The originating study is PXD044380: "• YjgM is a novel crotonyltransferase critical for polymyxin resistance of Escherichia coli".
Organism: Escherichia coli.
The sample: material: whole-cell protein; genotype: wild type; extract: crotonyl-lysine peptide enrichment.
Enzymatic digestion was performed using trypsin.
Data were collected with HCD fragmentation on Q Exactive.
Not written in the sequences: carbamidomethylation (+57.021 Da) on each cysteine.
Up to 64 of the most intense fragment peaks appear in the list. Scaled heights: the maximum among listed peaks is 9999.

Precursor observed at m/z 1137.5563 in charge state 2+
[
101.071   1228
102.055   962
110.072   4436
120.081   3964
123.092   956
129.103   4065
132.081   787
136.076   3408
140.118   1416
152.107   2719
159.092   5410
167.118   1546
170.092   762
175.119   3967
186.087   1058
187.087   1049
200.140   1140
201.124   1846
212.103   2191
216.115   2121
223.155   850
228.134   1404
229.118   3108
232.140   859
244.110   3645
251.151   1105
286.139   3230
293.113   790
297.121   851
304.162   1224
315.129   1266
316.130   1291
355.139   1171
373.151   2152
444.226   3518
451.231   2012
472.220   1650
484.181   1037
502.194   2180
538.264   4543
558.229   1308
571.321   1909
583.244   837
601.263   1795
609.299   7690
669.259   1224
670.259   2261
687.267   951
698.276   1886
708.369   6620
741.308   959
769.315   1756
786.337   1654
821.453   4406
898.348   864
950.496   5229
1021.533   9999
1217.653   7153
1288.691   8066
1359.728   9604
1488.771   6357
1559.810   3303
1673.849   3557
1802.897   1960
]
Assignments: 175.119 [y1 +R], 304.162 [y2 +E], 451.231 [y3 +F], 538.264 [y4 +S], 609.299 [y5 +A], 708.369 [y6 +V], 821.453 [y7 +I], 950.496 [y8 +E], 1021.533 [y9 +A], 1217.653 [y10 +K[Crotonyl]], 1288.691 [y11 +A], 1359.728 [y12 +A], 1488.771 [y13 +E], 1559.810 [y14 +A], 1673.849 [y15 +N], 1802.897 [y16 +E], 229.118 [b2 +VE], 286.139 [b3 +G], 472.220 [b4 +W], 601.263 [b5 +E], 786.337 [b7 +NA], 698.276 [b6-NH3], 769.315 [b7-NH3], 201.124 [a2], 444.226 [a4], 186.087 [internal-NA], 216.115 [internal-GW-CO], 244.110 [internal-GW], 297.121 [internal-ENA-H2O], 315.129 [internal-ENA], 316.130 [internal-WE], 355.139 [internal-EGW-H2O], 373.151 [internal-EGW], 502.194 [internal-EGWE], 102.055 [imm E], 120.081 [imm F], 159.092 [imm W]
Sequence: VEGWENAEAAK[Crotonyl]AEIVASFER
ID confidence: firm, 99%
Other candidates: n/a
PTMs: crotonylation on K11
Bonds covered: 18 of 19
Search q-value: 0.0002
Organism: Escherichia coli
Observed mass: 2273.098 Da
Order not fixed by the main ion series: V1-E2